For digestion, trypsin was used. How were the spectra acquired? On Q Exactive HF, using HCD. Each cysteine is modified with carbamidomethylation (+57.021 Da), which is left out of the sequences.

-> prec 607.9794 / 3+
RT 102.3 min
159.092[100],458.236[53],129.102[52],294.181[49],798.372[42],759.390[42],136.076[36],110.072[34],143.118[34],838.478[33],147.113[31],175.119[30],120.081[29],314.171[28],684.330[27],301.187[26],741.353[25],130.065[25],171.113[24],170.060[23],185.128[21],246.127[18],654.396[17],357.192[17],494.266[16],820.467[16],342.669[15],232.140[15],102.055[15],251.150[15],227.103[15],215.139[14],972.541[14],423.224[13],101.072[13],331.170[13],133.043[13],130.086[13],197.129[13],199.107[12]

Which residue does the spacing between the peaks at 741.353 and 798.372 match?
The gap equals 57.019 and corresponds to glycine (G), which has a residue mass of 57.021.

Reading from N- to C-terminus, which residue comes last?
Arginine (R)

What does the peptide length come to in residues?
Peptide length = 17 residues.

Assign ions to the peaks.
175.12 (y1 +R); 232.14 (y2 +G); 458.24 (y4 +PE); 684.33 (y6 +PE); 342.67 (y6++); 741.35 (y7 +G); 798.37 (y8 +G); 654.40 (b6); 838.48 (b8 +PS); 820.47 (b8-H2O); 102.06 (immonium E); 159.09 (immonium W)

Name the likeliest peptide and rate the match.
RPLLSSPSWGGPEPEGR, confident, 99%

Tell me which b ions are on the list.
b6 and b8.

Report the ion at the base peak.
The peak at m/z 159.092 is the ion immonium W, which here means the immonium ion of tryptophan.